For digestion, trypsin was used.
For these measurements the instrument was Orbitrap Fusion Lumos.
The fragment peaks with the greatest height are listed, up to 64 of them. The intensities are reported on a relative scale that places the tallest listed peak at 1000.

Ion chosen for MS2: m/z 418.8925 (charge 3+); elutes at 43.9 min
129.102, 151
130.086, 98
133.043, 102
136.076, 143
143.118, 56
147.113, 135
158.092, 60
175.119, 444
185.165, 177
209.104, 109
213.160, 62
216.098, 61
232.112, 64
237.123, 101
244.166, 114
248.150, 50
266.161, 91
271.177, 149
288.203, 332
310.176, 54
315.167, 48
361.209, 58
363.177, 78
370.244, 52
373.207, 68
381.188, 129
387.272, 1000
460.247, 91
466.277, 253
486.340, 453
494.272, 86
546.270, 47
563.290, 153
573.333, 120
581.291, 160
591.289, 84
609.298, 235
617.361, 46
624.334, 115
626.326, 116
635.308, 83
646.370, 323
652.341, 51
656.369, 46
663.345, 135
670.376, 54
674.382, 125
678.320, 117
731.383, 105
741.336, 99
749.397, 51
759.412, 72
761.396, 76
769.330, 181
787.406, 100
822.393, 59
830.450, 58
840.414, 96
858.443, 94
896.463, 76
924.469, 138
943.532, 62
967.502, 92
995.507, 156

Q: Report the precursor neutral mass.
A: In daltons, 1253.656, from (m/z − 1.00728) × 3.

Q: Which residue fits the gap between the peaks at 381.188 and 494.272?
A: Measured gap 113.084 versus residue mass 113.084: a match to leucine or isoleucine (L/I).

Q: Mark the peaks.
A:
175.119,y_1+
288.203,y_2+
387.272,y_3+
486.340,y_4+
646.370,y_5+
761.396,y_6+
373.207,y_9+++
266.161,b_2+
381.188,b_3+
494.272,b_4+
609.298,b_5+
769.330,b_6+
158.092,y_1-NH3+
271.177,y_2-NH3+
370.244,y_3-NH3+
248.150,b_2-H2O+
363.177,b_3-H2O+
591.289,b_5-H2O+
466.277,a_4+
741.336,a_6+
185.165,internal VI-CO
213.160,internal VI
133.043,imm(C(cam))

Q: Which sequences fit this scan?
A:
  HKDIDC[+57.0215]VVIR (99%)